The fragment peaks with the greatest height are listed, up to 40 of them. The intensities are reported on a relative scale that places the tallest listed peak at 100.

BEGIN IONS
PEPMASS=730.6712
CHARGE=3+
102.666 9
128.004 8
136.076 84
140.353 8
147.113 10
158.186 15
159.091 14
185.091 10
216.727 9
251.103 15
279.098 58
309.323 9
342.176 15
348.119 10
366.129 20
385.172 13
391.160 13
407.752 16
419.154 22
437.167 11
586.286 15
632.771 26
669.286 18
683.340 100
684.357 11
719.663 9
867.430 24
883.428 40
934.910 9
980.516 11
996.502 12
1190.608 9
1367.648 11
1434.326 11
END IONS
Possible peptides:
  EMSADVVC[Carbamidomethyl]MSLANVPPGEQR | weak
Labelled peaks: 683.34 = y6, 419.15 = b4, 586.29 = y5, 342.18 = y6(2+), 391.16 = a4, 348.12 = b3

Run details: The sample was prepared from Homo sapiens. Sample details: strain: HEK293; material: nuclear extract; extract: biotinylated RNA oligonucleotide pull-down. The protease here was trypsin. Instrument for these spectra: Q Exactive. These are deconvoluted peaks, so an ion of higher charge, the precursor included, can appear at its 1+ m/z.